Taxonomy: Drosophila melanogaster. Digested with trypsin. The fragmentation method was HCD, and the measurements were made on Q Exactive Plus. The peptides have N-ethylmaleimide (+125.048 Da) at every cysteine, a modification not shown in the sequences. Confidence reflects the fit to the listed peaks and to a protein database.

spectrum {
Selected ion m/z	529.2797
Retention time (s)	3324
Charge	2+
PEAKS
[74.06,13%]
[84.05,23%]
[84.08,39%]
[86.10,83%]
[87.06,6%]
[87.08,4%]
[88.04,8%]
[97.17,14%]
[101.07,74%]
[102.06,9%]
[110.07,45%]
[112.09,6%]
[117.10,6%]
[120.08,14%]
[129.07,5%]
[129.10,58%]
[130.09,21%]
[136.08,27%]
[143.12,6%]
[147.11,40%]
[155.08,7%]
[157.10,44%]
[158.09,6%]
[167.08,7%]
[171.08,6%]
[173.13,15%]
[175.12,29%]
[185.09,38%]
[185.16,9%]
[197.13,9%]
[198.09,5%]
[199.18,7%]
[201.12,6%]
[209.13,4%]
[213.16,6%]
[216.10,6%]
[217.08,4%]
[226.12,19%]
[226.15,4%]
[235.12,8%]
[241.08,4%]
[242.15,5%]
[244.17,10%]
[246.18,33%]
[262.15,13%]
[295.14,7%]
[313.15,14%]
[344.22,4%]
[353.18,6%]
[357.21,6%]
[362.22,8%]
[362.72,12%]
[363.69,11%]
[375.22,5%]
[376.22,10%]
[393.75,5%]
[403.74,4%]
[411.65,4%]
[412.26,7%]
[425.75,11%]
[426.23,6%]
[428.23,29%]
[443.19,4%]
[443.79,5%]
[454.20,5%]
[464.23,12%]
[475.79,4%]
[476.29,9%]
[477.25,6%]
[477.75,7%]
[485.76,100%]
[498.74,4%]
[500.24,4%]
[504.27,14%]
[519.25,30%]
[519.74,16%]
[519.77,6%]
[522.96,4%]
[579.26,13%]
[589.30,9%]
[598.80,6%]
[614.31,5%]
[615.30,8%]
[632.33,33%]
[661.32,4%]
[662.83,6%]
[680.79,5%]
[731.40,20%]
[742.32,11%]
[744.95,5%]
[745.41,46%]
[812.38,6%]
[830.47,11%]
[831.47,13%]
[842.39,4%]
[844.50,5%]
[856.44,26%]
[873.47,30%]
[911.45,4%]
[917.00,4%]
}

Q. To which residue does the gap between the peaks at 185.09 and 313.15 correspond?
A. For a gap of 128.06, the match is glutamine (Q), with residue mass 128.06.

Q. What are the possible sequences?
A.
1. SPQLQEEVK - 0.99

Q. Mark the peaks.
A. 485.76 -> y8^2+; 86.10 -> L/I immonium; 101.07 -> Q immonium; 129.10 -> y1-18; 745.41 -> y6; 157.10 -> a2; 147.11 -> y1; 84.08 -> K-17 immonium; 185.09 -> b2; 632.33 -> y5; 246.18 -> y2; 873.47 -> y7; 428.23 -> y7-18^2+; 856.44 -> y7-17; 84.05 -> E-18 immonium; 130.09 -> y1-17; 226.12 -> int(PQ); 504.27 -> y4; 313.15 -> b3; 102.06 -> E immonium; 615.30 -> y5-17; 295.14 -> b3-18; 167.08 -> b2-18; 477.75 -> y8-17^2+ M+1; 477.25 -> y8-17^2+; 812.38 -> b7; 426.23 -> b4; 357.21 -> y3-18; 242.15 -> int(QL); 614.31 -> y5-18; 375.22 -> y3; 911.45 -> b8; 500.24 -> int(LQEE)